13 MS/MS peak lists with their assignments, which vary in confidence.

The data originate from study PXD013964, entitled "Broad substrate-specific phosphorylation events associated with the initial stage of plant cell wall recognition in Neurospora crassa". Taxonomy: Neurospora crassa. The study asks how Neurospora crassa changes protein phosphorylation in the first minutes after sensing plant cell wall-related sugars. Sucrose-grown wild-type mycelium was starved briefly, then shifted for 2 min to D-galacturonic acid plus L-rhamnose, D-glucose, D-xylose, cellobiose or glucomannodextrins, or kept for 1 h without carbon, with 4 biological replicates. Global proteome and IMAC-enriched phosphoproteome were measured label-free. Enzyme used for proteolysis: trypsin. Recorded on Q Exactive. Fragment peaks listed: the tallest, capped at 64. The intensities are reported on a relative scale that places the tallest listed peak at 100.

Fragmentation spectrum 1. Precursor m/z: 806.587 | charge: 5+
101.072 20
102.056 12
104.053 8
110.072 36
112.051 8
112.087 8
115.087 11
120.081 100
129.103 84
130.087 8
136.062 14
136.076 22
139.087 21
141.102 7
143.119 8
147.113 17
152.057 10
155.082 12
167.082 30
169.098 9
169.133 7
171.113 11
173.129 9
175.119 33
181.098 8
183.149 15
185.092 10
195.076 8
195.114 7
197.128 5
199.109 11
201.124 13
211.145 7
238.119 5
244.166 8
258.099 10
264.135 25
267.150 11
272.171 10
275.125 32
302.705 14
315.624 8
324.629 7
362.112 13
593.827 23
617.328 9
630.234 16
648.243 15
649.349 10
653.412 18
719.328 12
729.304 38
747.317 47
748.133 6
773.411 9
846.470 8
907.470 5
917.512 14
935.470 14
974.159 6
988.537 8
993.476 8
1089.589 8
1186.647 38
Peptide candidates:
1) HHNDGSVPPS(ph)PPDTPSLKVDGPEGSQQPTAATKEELAR as its M+2 isotope	more likely than not
2) HHNDGSVPPSPPDT(ph)PSLKVDGPEGSQQPTAATKEELAR as its M+2 isotope	less likely
The fragments leave the site open.
Source protein: Serine/threonine-protein kinase nrc-2 (nrc-2, O42626) | Organism: Neurospora crassa | Measured neutral mass: 4027.899 Da (M+2 peak)
Peak labels (best match): immonium Q 101.072 | immonium E 102.056 | immonium H 110.072 | immonium R-17 112.087 | y1 175.119 | b2 275.125 | b6-18^2 315.624 | b6^2 324.629 | internal-PPS(ph) 362.112 | y11^2 593.827 | y5 617.328 | b6-18 630.234 | b6 648.243 | y12-17^2 649.349 | a7 719.328 | b7-18 729.304 | b7 747.317 | y7 846.470 | y8 917.512 | y18^2 935.470 | y9 988.537 | y10 1089.589 | y11 1186.647

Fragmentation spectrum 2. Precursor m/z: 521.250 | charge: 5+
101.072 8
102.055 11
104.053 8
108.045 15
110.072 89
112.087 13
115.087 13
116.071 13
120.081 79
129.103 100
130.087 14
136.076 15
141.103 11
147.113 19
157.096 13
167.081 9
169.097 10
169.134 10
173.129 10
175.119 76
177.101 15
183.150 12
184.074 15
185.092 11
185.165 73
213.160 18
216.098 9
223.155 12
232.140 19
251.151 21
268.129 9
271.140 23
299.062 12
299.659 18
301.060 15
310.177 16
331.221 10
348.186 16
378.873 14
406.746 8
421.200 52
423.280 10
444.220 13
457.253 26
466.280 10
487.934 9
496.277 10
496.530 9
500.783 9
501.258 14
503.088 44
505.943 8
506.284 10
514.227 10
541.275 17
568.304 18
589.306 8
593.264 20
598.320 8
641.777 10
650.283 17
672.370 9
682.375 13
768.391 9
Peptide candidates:
1) LVGFARS(ph)PPPSLNGTADHDEERR as its M+1 isotope	more likely than not
2) LVGFARSPPPS(ph)LNGTADHDEERR as its M+1 isotope	less likely
The fragments leave the site open.
Source protein: NSDC (NCU02666, Q7SH63) | Organism: Neurospora crassa | Measured neutral mass: 2601.214 Da (M+1 peak)
Peak labels (best match): immonium E 102.055 | immonium H 110.072 | immonium R-17 112.087 | immonium F 120.081 | y1 175.119 | a2 185.165 | b2 213.160 | y2 331.221 | y6^2 421.200 | y8^2 514.227 | y4 589.306 | y10^2 593.264 | y11-17^2 641.777 | y11^2 650.283

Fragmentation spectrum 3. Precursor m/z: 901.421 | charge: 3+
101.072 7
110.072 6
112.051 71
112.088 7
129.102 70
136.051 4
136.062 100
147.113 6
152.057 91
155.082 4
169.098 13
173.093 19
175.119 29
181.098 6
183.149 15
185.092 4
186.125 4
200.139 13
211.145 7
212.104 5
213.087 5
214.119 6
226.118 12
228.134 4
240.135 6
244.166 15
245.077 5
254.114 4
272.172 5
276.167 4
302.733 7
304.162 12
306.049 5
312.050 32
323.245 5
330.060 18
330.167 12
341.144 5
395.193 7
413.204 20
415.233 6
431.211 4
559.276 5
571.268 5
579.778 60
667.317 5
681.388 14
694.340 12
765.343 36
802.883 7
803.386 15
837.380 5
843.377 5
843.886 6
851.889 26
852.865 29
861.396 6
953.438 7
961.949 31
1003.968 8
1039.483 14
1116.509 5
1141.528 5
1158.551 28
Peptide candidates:
1) KVIADAT(ph)PPAESAPDPNETEEQRR as its M+1 isotope	about even
Measured neutral mass: 2701.241 Da (M+1 peak)
Peak labels: immonium Q 101.072 | immonium R-17 112.088 | y1 175.119 | b2-17 211.145 | b3-18 323.245 | y9-17^2 571.268 | y9^2 579.778 | b7-98 681.388 | y17-17^2 953.438 | y17^2 961.949 | y9-17 1141.528 | y9 1158.551

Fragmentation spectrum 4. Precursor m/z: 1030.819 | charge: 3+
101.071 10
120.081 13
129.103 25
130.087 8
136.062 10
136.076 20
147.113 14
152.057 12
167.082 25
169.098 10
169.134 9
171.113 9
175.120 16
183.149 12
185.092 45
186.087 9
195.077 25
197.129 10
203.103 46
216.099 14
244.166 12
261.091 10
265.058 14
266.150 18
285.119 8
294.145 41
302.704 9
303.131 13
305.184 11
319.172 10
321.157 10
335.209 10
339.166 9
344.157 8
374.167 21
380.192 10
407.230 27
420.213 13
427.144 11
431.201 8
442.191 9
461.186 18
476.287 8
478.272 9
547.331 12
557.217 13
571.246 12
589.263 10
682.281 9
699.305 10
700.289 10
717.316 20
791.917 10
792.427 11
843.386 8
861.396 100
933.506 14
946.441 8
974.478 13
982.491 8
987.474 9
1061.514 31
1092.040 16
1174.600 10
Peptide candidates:
1) STNASQQPTPGPSSS(ph)PPTLLSLPSQEDSAK as its M+1 isotope	about even
2) STNASQQPT(ph)PGPSSSPPTLLSLPSQEDSAK as its M+1 isotope	less likely
3) STNASQQPTPGPS(ph)SSPPTLLSLPSQEDSAK as its M+1 isotope	less likely
4) STNASQQPTPGPSS(ph)SPPTLLSLPSQEDSAK as its M+1 isotope	less likely
The fragments leave the site open.
Source protein: MINDY deubiquitinase domain-containing protein (NCU03336, Q1K531) | Organism: Neurospora crassa | Measured neutral mass: 3089.435 Da (M+1 peak)
Peak labels (best match): immonium Q 101.071 | y1-18 129.103 | y1-17 130.087 | y1 147.113 | b3-18 285.119 | b3 303.131 | y3 305.184 | internal-PGPS 339.166 | internal-SQQ 344.157 | b4 374.167 | y4 420.213 | y8^2 431.201 | internal-PSQE 442.191 | internal-PSQED 557.217 | b6-18 571.246 | b6 589.263 | b7-18 699.305 | b7-17 700.289 | b7 717.316 | y15^2 791.917 | y8-18 843.386 | y8 861.396 | y9 974.478 | y10 1061.514 | y11 1174.600

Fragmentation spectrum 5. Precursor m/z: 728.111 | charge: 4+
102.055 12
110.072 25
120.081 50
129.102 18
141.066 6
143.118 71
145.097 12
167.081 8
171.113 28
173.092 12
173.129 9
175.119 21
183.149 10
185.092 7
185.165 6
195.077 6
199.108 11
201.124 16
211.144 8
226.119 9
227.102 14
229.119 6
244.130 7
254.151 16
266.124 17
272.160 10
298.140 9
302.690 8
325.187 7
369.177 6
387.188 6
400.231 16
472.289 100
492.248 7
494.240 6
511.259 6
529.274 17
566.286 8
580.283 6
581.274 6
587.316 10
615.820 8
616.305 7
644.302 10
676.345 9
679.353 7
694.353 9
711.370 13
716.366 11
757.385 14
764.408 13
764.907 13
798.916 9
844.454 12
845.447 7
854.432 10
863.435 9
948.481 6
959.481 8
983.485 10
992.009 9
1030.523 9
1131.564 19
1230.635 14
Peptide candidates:
1) GLTAADSLVSGLES(ph)PSIVTADKEDPLSR as its M+1 isotope	almost certain
Mods: phosphorylation on S14 | Intensity explained: 61% | Source protein: histidine kinase (os-1, Q1K908) | Organism: Neurospora crassa | Measured neutral mass: 2908.415 Da (M+1 peak) | Stretches of unproven order: G1-L2, A4-S14, P15-I17, P25-S27
Peak labels: immonium E 102.055 | a2 143.118 | internal-TA-28 145.097 | internal-PS-18 167.081 | b2 171.113 | internal-TA 173.092 | internal-SL-28 173.129 | y1 175.119 | internal-PL-28 183.149 | internal-PS 185.092 | internal-SL 201.124 | internal-PL 211.144 | internal-DK 244.130 | b3-18 254.151 | b3 272.160 | b4-18 325.187 | internal-ADSL 387.188 | y4 472.289 | y10^2 566.286 | y5 587.316 | y11^2 615.820 | b8-18 711.370 | y6 716.366 | y14^2 764.408 | y14^2 iso1 764.907 | y15-98^2 798.916 | y7 844.454 | y16-98^2 863.435 | y18-98^2 948.481 | y8 959.481 | y19-98^2 992.009 | y9 1030.523 | y10 1131.564 | y11 1230.635

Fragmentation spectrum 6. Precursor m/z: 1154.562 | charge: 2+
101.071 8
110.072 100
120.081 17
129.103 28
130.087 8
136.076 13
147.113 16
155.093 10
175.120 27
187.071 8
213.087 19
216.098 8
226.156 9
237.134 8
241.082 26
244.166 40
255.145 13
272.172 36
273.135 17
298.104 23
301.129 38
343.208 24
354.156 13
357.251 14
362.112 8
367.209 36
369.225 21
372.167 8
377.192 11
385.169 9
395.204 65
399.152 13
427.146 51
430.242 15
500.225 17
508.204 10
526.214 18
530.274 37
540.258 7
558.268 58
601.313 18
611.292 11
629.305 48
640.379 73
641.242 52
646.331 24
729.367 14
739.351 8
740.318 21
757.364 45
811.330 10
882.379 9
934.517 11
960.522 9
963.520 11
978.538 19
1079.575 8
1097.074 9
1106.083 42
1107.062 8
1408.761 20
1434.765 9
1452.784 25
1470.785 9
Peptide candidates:
1) TGVHYAQPYLTPATS(ph)PLSAPR as its M+1 isotope	more likely than not
2) TGVHYAQPYLT(ph)PATSPLSAPR as its M+1 isotope	less likely
3) TGVHYAQPYLTPAT(ph)SPLSAPR as its M+1 isotope	less likely
The fragments leave the site open.
Source protein: Glycerophosphocholine phosphodiesterase Gde1 (NCU01747, Q1K5R7) | Organism: Neurospora crassa | Measured neutral mass: 2307.109 Da (M+1 peak)
Peak labels (best match): immonium Q 101.071 | immonium H 110.072 | immonium Y 136.076 | y1 175.120 | internal-VH 237.134 | y2-17 255.145 | y2 272.172 | internal-HY-28 273.135 | internal-HY 301.129 | y3 343.208 | a4 367.209 | internal-HYA 372.167 | b4-18 377.192 | b4 395.204 | y4 430.242 | internal-HYAQ 500.225 | a5 530.274 | b5-18 540.258 | b5 558.268 | a6 601.313 | b6-18 611.292 | b6 629.305 | y6 640.379 | a7 729.367 | b7-18 739.351 | b7 757.364 | y10-98 978.538 | y14-98 1452.784

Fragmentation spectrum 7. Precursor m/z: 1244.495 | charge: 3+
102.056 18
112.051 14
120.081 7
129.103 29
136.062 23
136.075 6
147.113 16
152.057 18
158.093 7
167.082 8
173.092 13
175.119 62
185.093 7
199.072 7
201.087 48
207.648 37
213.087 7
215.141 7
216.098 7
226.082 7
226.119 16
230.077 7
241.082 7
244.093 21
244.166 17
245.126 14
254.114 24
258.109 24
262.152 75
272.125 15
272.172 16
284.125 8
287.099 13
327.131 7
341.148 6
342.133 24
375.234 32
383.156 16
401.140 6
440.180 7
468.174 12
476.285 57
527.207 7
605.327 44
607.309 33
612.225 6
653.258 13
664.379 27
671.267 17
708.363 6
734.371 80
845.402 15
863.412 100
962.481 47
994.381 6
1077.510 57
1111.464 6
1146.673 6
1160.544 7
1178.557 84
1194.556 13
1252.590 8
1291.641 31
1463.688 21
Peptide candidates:
1) EAAEGSGS(ph)PEDVDNDNENENNGDITDVEEETLSR as its M+1 isotope	more likely than not
2) EAAEGSGS(ph)PEDVDNDNENENN(deam)GDITDVEEETLSR	less likely
3) EAAEGS(ph)GSPEDVDNDNENENNGDITDVEEETLSR as its M+1 isotope	less likely
Measured neutral mass: 3730.463 Da (M+1 peak)
Peak labels (best match): a1 102.056 | y1-17 158.093 | a2 173.092 | y1 175.119 | b2 201.087 | internal-IT 215.141 | internal-NE-28 216.098 | internal-NE-18 226.082 | internal-DN 230.077 | internal-NE 244.093 | y2-17 245.126 | b3-18 254.114 | internal-AEG 258.109 | y2 262.152 | b3 272.125 | internal-NGD 287.099 | internal-PED 342.133 | y3 375.234 | b4-18 383.156 | internal-NNGD 401.140 | b5-18 440.180 | y4 476.285 | b6-18 527.207 | y5 605.327 | b8-98 671.267 | y6 734.371 | y7-18 845.402 | y7 863.412 | y8 962.481 | y9 1077.510 | b12-98 1111.464 | y10-18 1160.544 | y10 1178.557 | y11 1291.641 | y13 1463.688

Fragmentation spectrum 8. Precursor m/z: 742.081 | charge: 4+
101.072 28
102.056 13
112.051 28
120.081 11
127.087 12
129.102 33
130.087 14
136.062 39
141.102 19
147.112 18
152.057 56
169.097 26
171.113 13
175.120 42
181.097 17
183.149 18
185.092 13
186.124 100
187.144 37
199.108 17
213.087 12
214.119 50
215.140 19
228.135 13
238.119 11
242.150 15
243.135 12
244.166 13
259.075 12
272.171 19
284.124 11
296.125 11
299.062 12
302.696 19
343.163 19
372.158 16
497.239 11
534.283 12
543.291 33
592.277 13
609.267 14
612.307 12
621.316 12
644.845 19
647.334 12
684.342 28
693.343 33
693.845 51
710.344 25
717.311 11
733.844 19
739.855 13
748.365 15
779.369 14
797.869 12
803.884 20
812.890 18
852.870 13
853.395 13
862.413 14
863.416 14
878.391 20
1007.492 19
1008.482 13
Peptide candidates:
1) NVETASDPTIVQQGSSS(ph)PELGRSS(ph)TTR as its M+1 isotope	less likely
2) NVETASDPTIVQQGSSS(ph)PELGRS(ph)STTR as its M+1 isotope	less likely
The fragments leave the site open.
Measured neutral mass: 2964.295 Da (M+1 peak)
Peak labels (best match): immonium Q 101.072 | immonium E 102.056 | y1 175.120 | a2 186.124 | b2 214.119 | b3 343.163 | b5-18 497.239 | y10-98^2 543.291 | y10^2 592.277 | b7 717.311

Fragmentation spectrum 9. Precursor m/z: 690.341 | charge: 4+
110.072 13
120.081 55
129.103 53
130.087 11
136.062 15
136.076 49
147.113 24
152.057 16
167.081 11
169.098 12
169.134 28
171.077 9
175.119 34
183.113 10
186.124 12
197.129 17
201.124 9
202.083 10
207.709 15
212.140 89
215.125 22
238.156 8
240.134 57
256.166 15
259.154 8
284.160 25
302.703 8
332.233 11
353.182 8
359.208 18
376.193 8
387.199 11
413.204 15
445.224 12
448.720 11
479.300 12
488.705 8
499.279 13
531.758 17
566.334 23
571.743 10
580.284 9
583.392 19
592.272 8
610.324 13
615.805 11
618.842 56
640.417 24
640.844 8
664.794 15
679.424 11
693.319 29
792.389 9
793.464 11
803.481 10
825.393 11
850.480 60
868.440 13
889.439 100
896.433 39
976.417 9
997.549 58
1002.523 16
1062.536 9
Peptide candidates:
1) RGSHATSGAAPS(ph)PAISNILPVTSESNR as its M+1 isotope	highly likely
Mods: phosphorylation on S12 | Intensity explained: 32% | Source protein: General negative regulator of transcription subunit 4 (NCU04073, Q7RZE6) | Organism: Neurospora crassa | Measured neutral mass: 2757.335 Da (M+1 peak) | Stretches of unproven order: R1-A9, P11-A14, I15-I18, S23-E24, S25-N26
Peak labels: immonium H 110.072 | y1 175.119 | internal-AAP 240.134 | y3 376.193 | b9^2 413.204 | y8^2 445.224 | b10^2 448.720 | b12-98^2 531.758 | b12-18^2 571.743 | b13-98^2 580.284 | y5 592.272 | b14-98^2 615.805 | b14^2 664.794 | y6 693.319 | y7 792.389 | b9 825.393 | a10 868.440 | y8 889.439 | b10 896.433 | y9 1002.523

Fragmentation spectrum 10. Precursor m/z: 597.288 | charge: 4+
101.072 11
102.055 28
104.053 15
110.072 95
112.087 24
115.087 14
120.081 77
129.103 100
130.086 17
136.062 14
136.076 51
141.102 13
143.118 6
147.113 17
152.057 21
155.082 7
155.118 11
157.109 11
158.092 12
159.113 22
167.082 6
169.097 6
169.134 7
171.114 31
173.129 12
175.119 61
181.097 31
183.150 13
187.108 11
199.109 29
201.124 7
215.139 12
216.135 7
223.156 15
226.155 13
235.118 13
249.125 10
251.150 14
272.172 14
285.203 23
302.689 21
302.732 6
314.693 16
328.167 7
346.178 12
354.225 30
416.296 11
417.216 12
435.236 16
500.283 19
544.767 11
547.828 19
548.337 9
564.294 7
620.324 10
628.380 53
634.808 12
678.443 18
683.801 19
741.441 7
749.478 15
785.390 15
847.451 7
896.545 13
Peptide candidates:
1) LRADSNQPHS(ph)PTMELPDRLK as its M+1 isotope	more likely than not
Measured neutral mass: 2385.123 Da (M+1 peak)
Peak labels: immonium Q 101.072 | immonium E 102.055 | immonium M 104.053 | immonium H 110.072 | immonium R-17 112.087 | y1-18 129.103 | y1-17 130.086 | y1 147.113 | y5^2 314.693 | y3 416.296 | b10-98^2 544.767 | y5 628.380 | b12-18^2 683.801 | b7 785.390

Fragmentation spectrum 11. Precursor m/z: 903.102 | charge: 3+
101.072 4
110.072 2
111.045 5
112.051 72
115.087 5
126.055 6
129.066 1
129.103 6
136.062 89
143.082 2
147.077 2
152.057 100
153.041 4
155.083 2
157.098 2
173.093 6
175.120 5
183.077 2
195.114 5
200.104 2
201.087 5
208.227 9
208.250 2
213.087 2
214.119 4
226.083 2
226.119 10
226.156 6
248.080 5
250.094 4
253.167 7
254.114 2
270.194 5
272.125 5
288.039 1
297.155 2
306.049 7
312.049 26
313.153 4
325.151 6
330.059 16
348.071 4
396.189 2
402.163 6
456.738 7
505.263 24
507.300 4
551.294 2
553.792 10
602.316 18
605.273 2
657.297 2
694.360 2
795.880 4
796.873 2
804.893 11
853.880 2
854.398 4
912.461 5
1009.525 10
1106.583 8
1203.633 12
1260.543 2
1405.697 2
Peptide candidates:
1) LRPGTGNTNAES(ph)PQPPPPQQQQQR as its M+1 isotope	more likely than not
2) LRPGT(ph)GNTNAESPQPPPPQQQQQR as its M+1 isotope	less likely
3) LRPGTGNT(ph)NAESPQPPPPQQQQQR as its M+1 isotope	less likely
The fragments leave the site open.
Source protein: Inositol hexakisphosphate and diphosphoinositol-pentakisphosphate kinase (NCU07010, V5IPD8) | Organism: Neurospora crassa | Measured neutral mass: 2706.284 Da (M+1 peak)
Peak labels (best match): immonium Q 101.072 | y1 175.120 | b2-17 253.167 | b2 270.194 | internal-PGTG 313.153 | y7^2 456.738 | y8^2 505.263 | b5-18 507.300 | y9^2 553.792 | y10^2 602.316 | y14-18^2 853.880 | y7 912.461 | y8 1009.525 | y9 1106.583 | y10 1203.633 | b12-18 1260.543 | b14-98 1405.697

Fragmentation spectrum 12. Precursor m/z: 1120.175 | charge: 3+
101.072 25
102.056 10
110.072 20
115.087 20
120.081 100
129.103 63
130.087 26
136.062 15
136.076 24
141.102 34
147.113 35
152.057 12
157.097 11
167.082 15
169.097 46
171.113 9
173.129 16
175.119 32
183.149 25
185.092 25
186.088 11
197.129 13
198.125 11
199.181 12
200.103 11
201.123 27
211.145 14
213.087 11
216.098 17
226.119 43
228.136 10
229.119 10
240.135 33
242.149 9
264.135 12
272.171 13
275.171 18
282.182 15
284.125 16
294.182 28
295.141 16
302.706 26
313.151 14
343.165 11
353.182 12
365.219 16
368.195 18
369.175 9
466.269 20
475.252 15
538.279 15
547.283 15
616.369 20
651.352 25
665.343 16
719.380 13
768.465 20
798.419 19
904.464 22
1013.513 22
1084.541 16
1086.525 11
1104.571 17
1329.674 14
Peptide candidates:
1) APS(ph)GNMFGQYGNFINDPAAQLASQFGQTAFK as its M+1 isotope	about even
2) APSGNMFGQY(ph)GNFINDPAAQLASQFGQTAFK as its M+1 isotope	about even
The fragments leave the site open.
Source protein: Protein YIF1 (yif1, Q7SI28) | Organism: Neurospora crassa | Measured neutral mass: 3357.503 Da (M+1 peak)
Peak labels (best match): immonium Q 101.072 | immonium F 120.081 | y1-18 129.103 | y1-17 130.087 | immonium Y 136.076 | a2 141.102 | y1 147.113 | b2 169.097 | internal-PAA 240.135 | internal-DPA 284.125 | y2 294.182 | b4-98 295.141 | internal-IND 343.165 | y3 365.219 | internal-PAAQ 368.195 | y4 466.269 | y6 651.352 | y7 798.419 | y9 1013.513 | y10 1084.541

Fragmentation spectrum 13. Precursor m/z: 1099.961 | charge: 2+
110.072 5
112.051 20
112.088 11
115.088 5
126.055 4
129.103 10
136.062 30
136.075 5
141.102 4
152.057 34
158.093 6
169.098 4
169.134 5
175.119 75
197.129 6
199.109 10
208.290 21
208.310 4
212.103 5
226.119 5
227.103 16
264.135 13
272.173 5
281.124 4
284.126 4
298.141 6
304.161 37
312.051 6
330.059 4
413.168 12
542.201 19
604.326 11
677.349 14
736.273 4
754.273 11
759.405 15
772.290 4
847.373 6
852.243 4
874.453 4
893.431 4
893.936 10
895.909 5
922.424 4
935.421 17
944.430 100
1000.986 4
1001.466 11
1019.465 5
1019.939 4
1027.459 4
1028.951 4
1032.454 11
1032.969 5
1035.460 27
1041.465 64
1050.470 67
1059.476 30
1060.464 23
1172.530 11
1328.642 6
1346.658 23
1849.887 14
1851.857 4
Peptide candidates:
1) S(ph)T(ph)PPPPDSATAQEVVQEER as its M+1 isotope	about even
Measured neutral mass: 2197.907 Da (M+1 peak)
Peak labels: immonium R-17 112.088 | y1-17 158.093 | y1 175.119 | y2 304.161 | b5-98 542.201 | b7-98 754.273 | y6 759.405 | b7 852.243 | precursor-98^2 1050.470 | y12-18 1328.642 | y12 1346.658 | y17 1849.887